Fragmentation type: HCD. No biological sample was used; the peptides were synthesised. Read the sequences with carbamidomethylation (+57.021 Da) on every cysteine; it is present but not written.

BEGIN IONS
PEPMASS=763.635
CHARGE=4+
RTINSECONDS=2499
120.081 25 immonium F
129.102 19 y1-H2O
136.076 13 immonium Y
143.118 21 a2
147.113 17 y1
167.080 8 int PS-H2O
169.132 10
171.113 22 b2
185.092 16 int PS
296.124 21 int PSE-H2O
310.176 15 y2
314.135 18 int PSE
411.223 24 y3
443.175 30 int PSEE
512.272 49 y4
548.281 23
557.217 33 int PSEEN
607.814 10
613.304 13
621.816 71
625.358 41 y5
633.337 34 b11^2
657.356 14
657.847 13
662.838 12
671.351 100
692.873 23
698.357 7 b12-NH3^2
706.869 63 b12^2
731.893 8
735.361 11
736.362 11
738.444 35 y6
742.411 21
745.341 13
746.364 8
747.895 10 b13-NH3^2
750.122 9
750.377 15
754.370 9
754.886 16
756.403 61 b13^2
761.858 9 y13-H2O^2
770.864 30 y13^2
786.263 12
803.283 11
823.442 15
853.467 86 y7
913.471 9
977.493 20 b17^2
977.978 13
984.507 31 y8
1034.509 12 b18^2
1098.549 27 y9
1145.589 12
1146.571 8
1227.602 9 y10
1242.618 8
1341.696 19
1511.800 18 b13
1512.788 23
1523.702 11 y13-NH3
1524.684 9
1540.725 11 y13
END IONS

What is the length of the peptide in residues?
Length: 26 residues.

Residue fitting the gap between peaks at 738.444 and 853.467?
Observed 115.023, residue mass 115.027, matched to aspartate (D).

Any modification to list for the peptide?
No, there is none to report.

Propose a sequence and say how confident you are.
#1 VAPVKVHQYDQFVPSEENMDLLTTYK	99%

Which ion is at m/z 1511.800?
m/z 1511.800, ion b13, the first 13 residues (VAPVKVHQYDQFV), charge 1+.

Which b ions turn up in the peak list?
b2, b11, b12, b13, b17 and b18.

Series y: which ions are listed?
y1, y2, y3, y4, y5, y6, y7, y8, y9, y10 and y13.